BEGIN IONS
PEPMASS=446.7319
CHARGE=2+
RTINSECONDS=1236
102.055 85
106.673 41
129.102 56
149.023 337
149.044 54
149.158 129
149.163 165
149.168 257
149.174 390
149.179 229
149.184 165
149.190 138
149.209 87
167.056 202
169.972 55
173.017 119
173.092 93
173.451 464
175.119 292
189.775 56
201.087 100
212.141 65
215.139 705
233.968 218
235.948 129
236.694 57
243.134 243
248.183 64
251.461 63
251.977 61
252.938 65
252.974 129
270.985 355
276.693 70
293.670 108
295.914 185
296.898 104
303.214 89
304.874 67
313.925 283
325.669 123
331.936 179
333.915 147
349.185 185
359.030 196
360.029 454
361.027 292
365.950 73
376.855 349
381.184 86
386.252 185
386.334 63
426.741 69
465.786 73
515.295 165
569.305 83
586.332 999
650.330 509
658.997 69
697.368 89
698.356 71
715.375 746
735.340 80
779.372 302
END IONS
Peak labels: 102.055 -> immonium E, 175.119 -> y1, 215.139 -> a2, 243.134 -> b2, 293.670 -> y5-CH4SO++, 303.214 -> y2, 325.669 -> y5++, 381.184 -> y6-H2O++, 386.252 -> y3-CH4SO, 515.295 -> y4-CH4SO, 586.332 -> y5-CH4SO, 650.330 -> y5, 715.375 -> y6-CH4SO, 779.372 -> y6
Candidates, best first:
1. IEAEM[Oxidation]KR: 90%
Error: +0.9 ppm
Explained intensity: 38%
Bonds covered: 4 of 6
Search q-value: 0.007
Order not shown by the fragments: A3-M5

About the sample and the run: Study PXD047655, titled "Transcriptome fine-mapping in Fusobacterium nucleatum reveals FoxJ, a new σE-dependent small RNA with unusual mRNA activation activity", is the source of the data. Species: Fusobacterium nucleatum subsp. nucleatum ATCC 23726. The sample: strain: ATCC 23726; material: cells; genome: NZ_CP028109.1. Digestion of the proteins employed trypsin. Precursors were fragmented using HCD; instrument: Orbitrap Fusion.